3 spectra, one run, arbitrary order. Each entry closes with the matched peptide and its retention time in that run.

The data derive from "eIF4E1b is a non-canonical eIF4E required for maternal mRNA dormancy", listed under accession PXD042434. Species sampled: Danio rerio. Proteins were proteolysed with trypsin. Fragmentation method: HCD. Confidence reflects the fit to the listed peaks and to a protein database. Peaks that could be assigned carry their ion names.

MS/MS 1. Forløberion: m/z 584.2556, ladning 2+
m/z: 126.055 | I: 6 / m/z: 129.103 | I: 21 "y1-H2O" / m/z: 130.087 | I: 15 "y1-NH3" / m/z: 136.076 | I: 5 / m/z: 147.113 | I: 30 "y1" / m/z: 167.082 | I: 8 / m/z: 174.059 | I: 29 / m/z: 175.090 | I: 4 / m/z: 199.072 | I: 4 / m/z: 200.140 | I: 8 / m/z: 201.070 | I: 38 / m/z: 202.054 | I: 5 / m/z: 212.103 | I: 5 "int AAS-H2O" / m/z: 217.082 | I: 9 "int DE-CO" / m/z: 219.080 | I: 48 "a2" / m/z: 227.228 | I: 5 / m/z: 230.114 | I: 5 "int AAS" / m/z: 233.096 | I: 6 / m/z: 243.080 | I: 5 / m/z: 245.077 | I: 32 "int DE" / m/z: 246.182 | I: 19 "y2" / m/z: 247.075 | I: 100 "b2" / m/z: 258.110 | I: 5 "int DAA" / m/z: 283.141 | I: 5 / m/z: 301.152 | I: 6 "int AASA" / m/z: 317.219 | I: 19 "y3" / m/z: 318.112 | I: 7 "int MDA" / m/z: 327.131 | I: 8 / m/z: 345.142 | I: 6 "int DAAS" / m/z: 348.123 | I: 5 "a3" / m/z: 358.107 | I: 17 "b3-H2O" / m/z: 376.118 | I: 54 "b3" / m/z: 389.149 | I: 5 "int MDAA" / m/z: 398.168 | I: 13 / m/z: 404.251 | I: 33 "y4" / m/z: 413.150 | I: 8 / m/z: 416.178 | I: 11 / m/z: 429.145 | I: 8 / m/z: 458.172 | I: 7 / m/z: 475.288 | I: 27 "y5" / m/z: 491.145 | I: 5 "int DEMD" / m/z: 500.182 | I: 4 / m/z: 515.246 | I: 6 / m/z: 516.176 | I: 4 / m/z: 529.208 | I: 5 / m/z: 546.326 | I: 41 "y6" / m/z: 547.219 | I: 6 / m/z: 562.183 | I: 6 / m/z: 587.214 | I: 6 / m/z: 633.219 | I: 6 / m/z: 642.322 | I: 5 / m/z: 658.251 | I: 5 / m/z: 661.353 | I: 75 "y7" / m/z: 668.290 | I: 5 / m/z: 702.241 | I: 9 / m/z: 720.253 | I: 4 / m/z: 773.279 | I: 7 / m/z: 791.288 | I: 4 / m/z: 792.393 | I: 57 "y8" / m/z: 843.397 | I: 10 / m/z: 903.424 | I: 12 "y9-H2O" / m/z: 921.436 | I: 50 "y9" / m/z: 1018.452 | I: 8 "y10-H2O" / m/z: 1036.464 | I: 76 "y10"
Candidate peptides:
#1 MDEMDAASAVK (0.99)
Elution time: 46.0 minutes

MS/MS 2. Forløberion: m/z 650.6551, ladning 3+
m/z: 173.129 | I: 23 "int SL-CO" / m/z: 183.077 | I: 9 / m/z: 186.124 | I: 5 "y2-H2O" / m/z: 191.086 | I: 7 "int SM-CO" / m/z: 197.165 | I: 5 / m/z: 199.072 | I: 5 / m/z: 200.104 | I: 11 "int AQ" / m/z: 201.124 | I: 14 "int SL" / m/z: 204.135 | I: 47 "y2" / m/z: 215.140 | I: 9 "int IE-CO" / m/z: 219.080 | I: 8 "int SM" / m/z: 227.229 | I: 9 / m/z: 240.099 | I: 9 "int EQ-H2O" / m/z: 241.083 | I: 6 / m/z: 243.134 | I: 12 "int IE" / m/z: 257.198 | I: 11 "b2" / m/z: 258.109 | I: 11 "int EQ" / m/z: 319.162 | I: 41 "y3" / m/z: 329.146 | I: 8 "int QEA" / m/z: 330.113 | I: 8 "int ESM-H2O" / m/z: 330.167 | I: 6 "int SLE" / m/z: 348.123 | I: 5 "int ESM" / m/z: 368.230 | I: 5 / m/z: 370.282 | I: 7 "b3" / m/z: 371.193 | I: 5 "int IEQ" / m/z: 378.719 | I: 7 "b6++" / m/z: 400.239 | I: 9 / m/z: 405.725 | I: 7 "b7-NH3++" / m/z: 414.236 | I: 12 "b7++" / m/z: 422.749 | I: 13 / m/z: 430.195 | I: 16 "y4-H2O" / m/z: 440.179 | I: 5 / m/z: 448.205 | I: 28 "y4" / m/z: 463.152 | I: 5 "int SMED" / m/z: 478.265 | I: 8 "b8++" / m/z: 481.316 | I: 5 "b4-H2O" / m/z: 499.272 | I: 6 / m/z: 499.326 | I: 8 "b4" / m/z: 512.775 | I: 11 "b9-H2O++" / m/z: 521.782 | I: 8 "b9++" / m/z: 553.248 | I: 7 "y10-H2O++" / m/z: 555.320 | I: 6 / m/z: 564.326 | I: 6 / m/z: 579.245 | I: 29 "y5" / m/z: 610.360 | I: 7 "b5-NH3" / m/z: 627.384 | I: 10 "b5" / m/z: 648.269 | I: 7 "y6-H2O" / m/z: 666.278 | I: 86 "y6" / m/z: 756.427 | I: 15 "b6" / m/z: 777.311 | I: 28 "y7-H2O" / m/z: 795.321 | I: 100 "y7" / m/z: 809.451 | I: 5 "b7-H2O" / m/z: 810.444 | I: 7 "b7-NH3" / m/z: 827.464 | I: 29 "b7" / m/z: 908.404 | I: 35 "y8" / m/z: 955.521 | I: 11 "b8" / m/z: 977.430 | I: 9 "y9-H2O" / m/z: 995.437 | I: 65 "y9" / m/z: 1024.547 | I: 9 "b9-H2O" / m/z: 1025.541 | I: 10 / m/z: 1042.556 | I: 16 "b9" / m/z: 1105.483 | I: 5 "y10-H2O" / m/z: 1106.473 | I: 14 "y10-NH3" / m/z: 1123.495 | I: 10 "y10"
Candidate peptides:
#1 KKIEQEAQSLESMEDGK (0.99)
Elution time: 46.5 minutes

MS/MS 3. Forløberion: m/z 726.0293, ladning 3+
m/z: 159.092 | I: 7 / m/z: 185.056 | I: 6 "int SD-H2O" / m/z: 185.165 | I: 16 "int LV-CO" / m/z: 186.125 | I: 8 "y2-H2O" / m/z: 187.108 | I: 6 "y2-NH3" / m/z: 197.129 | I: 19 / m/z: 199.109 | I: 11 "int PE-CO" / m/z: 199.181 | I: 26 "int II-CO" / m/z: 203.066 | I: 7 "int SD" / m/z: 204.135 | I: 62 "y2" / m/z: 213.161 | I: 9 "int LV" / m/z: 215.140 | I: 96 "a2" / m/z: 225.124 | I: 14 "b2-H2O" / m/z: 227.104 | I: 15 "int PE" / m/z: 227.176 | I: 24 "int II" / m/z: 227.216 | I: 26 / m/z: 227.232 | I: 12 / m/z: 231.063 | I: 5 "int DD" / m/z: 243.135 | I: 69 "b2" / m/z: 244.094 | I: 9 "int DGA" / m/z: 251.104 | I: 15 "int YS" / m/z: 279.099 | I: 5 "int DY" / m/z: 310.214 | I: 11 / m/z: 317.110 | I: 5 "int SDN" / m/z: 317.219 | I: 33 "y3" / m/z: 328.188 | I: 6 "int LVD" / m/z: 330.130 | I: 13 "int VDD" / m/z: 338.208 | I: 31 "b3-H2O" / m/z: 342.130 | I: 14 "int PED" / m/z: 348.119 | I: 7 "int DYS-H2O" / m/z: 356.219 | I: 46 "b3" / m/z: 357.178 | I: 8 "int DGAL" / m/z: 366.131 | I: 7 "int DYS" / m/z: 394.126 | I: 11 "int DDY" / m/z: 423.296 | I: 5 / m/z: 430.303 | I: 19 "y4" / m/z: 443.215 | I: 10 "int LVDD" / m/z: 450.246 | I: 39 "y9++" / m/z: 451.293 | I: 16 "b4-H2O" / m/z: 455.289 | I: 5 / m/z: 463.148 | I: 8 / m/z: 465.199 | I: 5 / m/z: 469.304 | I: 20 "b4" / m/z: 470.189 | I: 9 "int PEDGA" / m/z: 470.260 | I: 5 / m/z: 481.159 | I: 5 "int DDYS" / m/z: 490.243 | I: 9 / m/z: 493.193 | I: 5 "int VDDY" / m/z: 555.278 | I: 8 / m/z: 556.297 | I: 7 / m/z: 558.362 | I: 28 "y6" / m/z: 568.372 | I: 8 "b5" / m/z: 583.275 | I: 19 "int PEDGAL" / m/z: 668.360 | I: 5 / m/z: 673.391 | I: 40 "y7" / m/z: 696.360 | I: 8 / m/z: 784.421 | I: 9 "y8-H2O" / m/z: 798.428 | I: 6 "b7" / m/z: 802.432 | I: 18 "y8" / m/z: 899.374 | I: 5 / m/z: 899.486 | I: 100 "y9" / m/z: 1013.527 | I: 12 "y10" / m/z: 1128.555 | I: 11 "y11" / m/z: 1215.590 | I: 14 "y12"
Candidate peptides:
#1 EIILVDDYSDNPEDGALLGK (0.99)
Elution time: 100.3 minutes